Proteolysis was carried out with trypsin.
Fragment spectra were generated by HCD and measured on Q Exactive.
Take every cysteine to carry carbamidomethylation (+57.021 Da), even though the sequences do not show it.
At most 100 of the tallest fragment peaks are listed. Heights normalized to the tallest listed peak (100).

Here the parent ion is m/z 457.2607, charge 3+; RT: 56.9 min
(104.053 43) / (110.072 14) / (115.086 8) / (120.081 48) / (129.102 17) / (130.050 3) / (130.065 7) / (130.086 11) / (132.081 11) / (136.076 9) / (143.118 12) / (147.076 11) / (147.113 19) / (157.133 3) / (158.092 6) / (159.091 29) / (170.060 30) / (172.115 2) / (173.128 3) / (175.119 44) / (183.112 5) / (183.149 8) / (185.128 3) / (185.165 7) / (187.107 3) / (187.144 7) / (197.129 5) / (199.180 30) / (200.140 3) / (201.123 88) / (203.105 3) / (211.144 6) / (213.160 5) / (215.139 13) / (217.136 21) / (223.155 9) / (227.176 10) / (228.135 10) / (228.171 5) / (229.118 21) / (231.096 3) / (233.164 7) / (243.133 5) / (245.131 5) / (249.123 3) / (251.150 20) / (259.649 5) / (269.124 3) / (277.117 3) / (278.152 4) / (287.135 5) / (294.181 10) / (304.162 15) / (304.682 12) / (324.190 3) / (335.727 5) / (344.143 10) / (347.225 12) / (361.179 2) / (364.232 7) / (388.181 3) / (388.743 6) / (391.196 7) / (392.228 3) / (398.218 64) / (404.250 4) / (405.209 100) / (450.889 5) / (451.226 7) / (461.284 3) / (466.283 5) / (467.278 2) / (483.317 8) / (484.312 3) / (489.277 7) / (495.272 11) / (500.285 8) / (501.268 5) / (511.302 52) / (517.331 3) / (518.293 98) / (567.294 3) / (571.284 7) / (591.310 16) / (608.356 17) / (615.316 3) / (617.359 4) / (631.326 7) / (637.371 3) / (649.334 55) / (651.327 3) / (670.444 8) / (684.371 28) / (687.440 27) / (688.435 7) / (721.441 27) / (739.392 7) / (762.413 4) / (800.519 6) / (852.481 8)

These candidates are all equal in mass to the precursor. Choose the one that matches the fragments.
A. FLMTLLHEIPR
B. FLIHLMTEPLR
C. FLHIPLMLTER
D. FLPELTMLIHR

The answer is FLHIPLMLTER, option C.

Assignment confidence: 0.99
Marked peaks:
- y1, 175.119
- y2, 304.162
- y3, 405.209
- y3²⁺, 203.105
- y4, 518.293
- y4²⁺, 259.649
- y5, 649.334
- y6, 762.413
- b3, 398.218
- b4, 511.302
- b5, 608.356
- b5²⁺, 304.682
- b6, 721.441
- b7, 852.481
- y1-NH3, 158.092
- y2-NH3, 287.135
- y3-NH3, 388.181
- y4-H2O, 500.285
- y4-NH3, 501.268
- y5-H2O, 631.326
- a2, 233.164
- internal IP-CO, 183.149
- internal LT-CO, 187.144
- internal LT-H2O, 197.129
- internal IP, 211.144
- internal LT, 215.139
- internal LM-CO, 217.136
- internal LH-CO, 223.155
- internal TE, 231.096
- internal LM, 245.131
- internal LH, 251.150
- internal LHI, 364.232
- internal LHIP, 461.284
- Imm-M, 104.053
- Imm-H, 110.072
- Imm-F, 120.081